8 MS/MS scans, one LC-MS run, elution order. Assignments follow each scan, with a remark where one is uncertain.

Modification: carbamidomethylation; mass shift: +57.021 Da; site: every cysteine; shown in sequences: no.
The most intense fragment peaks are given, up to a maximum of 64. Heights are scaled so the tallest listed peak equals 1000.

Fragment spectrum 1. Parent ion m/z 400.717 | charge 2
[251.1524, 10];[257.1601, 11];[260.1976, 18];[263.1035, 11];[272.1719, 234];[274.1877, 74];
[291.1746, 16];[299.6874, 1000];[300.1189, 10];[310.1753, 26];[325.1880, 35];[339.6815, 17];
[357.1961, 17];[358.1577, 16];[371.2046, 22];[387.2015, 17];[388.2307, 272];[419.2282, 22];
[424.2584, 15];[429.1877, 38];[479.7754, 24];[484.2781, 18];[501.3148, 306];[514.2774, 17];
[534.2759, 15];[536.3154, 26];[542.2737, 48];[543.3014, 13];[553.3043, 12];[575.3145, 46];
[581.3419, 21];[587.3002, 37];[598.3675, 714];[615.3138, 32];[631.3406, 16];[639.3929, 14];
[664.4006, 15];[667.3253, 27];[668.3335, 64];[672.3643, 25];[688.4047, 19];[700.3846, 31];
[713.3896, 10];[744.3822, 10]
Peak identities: y2-NH3 at 257.1601, y2 at 274.1877, y5-NH3++ at 291.1746, y5++ at 299.6874, b3 at 300.1189, internal PLN at 325.1880, y3-NH3 at 371.2046, y3 at 388.2307, internal PLNV at 424.2584, y4 at 501.3148, y5-NH3 at 581.3419, y5 at 598.3675, y6 at 713.3896
Sequence: SDPLNVR
Confidence in the match: 0.99

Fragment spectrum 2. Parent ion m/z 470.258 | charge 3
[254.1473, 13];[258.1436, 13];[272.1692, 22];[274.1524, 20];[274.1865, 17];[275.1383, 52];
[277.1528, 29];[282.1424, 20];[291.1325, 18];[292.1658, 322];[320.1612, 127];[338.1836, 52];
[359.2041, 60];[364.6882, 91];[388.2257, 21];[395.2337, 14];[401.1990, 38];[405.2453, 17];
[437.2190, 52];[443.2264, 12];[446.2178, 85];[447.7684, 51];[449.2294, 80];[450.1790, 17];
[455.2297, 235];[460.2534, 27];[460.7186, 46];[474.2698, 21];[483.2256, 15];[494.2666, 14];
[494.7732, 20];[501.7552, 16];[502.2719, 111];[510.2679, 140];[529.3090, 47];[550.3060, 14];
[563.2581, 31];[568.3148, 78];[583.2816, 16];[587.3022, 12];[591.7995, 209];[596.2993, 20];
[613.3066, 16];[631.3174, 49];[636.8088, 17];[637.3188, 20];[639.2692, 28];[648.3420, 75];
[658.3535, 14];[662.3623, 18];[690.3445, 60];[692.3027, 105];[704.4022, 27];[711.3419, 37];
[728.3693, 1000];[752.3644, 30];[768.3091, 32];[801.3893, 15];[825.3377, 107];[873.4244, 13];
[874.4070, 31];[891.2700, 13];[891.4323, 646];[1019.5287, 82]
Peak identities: y2 at 274.1865, internal IY at 277.1528, internal YK at 292.1658, y6++ at 364.6882, y7-H2O++ at 437.2190, y7++ at 446.2178, internal YKY at 455.2297, y8-NH3++ at 501.7552, y4 at 502.2719, y8++ at 510.2679, internal IYKY at 568.3148, y9-NH3++ at 583.2816, y9++ at 591.7995, y5-H2O at 613.3066, y5 at 631.3174, y10++ at 648.3420, y6-NH3 at 711.3419, y6 at 728.3693, y7-H2O at 873.4244, y7-NH3 at 874.4070, y7 at 891.4323, y8 at 1019.5287
Sequence: IIYKYPENNVR
Confidence in the match: 0.99

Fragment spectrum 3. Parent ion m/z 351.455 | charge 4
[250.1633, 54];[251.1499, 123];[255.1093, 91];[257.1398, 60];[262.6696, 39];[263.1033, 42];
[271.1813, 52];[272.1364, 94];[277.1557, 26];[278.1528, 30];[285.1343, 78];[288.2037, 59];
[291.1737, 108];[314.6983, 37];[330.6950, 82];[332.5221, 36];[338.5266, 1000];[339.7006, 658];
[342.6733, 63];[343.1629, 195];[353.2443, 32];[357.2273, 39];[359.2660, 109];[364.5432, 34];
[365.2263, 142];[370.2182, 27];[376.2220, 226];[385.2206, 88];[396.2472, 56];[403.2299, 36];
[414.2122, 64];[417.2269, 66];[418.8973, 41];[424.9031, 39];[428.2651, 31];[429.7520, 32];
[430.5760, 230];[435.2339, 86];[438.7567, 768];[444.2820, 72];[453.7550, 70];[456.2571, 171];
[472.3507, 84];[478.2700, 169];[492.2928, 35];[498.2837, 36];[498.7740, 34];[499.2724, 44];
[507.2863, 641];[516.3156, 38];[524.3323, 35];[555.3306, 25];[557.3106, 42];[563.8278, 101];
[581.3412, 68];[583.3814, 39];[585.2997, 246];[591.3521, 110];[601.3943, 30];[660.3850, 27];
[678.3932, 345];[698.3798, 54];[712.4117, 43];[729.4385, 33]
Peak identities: internal LH at 251.1499, internal HF-CO at 257.1398, y4-NH3++ at 262.6696, y4++ at 271.1813, b2 at 277.1557, internal HF at 285.1343, y5++ at 314.6983, y8+++ at 338.5266, y6++ at 365.2263, y9+++ at 376.2220, internal YLH at 414.2122, y7-H2O++ at 429.7520, y10+++ at 430.5760, y7++ at 438.7567, y8-H2O++ at 498.2837, y8-NH3++ at 498.7740, y8++ at 507.2863, y4-NH3 at 524.3323, y9++ at 563.8278, y6-NH3 at 712.4117, y6 at 729.4385
Sequence: LYLHFTSPIRR
Confidence in the match: 0.99

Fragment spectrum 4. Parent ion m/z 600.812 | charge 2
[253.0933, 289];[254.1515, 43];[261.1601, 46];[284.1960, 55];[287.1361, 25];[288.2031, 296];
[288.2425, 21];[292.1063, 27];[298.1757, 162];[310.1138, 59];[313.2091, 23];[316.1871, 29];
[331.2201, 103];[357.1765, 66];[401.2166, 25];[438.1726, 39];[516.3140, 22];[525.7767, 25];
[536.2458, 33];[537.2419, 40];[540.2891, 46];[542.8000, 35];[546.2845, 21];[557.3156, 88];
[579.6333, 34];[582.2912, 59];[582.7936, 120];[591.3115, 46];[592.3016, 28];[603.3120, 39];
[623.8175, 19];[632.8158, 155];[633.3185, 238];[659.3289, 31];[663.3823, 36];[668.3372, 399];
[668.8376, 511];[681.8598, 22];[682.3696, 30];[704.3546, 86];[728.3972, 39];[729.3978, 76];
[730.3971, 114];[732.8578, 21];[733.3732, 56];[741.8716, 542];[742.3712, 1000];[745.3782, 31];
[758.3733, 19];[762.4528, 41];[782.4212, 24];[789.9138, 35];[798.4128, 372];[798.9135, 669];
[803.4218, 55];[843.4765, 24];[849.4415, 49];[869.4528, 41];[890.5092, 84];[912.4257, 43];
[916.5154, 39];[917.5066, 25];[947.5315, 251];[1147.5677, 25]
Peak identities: b2 at 253.0933, y2 at 288.2031, b3-H2O at 292.1063, b3 at 310.1138, b5 at 438.1726, y4 at 516.3140, b6 at 537.2419, y10++ at 542.8000, precursor-H2O++ at 591.3115, y5 at 663.3823, y6 at 762.4528, y8 at 890.5092, b9 at 912.4257, y9 at 947.5315
Sequence: DHGGAVFIDLR selected as M+1
Confidence in the match: 0.99

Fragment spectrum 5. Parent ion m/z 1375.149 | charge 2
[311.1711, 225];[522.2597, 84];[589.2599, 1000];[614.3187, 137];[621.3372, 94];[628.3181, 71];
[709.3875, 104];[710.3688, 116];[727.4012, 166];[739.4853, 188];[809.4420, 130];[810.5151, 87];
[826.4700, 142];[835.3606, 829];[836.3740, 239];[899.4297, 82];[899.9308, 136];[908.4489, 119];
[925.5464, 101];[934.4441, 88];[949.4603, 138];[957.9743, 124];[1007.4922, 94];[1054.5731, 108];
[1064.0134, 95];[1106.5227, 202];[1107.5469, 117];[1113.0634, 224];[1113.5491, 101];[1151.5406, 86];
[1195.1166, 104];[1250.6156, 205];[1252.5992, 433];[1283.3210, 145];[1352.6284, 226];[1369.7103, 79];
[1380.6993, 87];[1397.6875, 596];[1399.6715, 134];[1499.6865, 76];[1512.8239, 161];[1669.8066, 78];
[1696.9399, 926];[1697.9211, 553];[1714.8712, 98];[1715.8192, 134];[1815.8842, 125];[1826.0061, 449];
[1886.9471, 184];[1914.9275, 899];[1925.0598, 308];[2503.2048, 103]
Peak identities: b4 at 311.1711, b6 at 522.2597, internal PNVYD at 589.2599, b7 at 621.3372, y7 at 835.3606, b18-H2O++ at 899.4297, b18-NH3++ at 899.9308, b18++ at 908.4489, y8 at 934.4441, b19-NH3++ at 949.4603, b19++ at 957.9743, b10 at 1007.4922, b22++ at 1113.0634, b12 at 1151.5406, b13 at 1250.6156, y12 at 1352.6284, b14 at 1397.6875, y13 at 1499.6865, b18 at 1815.8842, a19 at 1886.9471, b19 at 1914.9275, b24 at 2503.2048
Sequence: VPGGPNVRDDSGVFPGYTVPNVYDPM
Confidence in the match: 0.90

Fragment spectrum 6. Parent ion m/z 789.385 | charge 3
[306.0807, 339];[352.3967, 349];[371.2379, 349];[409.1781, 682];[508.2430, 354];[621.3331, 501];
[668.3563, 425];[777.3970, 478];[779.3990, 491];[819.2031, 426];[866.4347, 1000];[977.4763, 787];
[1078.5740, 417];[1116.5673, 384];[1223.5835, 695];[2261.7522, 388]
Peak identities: y3 at 409.1781, y4 at 508.2430, y5 at 621.3331, y7 at 779.3990, y8 at 866.4347, b12 at 1223.5835
Sequence: AATFNQGFGTVEYLSSALVDM(+15.99)K selected as M+1
Confidence in the match: 0.90

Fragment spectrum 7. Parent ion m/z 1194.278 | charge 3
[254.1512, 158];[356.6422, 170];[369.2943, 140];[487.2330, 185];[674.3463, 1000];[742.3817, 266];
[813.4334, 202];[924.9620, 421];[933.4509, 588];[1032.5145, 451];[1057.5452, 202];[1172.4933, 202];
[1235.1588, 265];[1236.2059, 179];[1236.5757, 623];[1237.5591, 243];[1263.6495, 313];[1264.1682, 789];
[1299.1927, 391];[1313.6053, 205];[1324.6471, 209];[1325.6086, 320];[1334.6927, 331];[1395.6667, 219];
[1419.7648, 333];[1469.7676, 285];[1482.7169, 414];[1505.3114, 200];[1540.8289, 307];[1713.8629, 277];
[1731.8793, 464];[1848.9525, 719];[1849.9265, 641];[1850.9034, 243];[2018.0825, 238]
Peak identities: internal PVG at 254.1512, y6 at 674.3463, y17++ at 924.9620, y8 at 933.4509, y9 at 1032.5145, b12 at 1236.5757, y24-H2O++ at 1263.6495, y24-NH3++ at 1264.1682, y11 at 1324.6471, y12 at 1395.6667, y27++ at 1469.7676, y13 at 1482.7169, b17-H2O at 1713.8629, b17 at 1731.8793, y17 at 1848.9525
Sequence: ADVPSDGAWHTVPVLSVPVGLSAEYVCVPSVESR selected as M+1
Confidence in the match: 0.60
Next best: something unlisted (0.40)

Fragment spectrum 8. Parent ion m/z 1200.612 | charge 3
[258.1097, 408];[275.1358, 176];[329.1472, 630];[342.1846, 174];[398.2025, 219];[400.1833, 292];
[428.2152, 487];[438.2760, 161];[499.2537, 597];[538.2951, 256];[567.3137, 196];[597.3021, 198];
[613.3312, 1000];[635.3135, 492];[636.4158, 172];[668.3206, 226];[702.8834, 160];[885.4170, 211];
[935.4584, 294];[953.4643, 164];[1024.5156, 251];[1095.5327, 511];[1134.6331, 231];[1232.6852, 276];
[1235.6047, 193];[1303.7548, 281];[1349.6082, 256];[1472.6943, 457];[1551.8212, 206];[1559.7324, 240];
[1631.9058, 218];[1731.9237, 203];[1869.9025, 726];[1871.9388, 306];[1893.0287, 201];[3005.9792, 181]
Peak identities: b3 at 258.1097, y3 at 275.1358, b4 at 329.1472, internal PAAAS at 398.2025, y5-NH3 at 400.1833, b5 at 428.2152, b6 at 499.2537, y7 at 613.3312, b10-H2O at 935.4584, b10 at 953.4643, b12 at 1095.5327, y16 at 1472.6943, y17 at 1559.7324, y21 at 1869.9025
Sequence: DAAAVAPVEEAAPVLQVVPAAASPEAGESPAVPVAAAQG with a sodium ion in place of a proton (+21.982 Da); the site is not settled
Confidence in the match: 0.40
Next best: something unlisted (0.60)

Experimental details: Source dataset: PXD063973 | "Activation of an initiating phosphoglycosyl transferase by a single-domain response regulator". Species sampled: Myxococcus xanthus DK 1622. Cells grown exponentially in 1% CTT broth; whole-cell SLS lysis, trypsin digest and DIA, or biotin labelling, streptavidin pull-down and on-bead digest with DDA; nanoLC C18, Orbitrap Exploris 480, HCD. Sample conditions: strain: DK1622 background; material: cells. The digest was prepared with trypsin. Which instrument and fragmentation? Orbitrap Exploris 480 and HCD.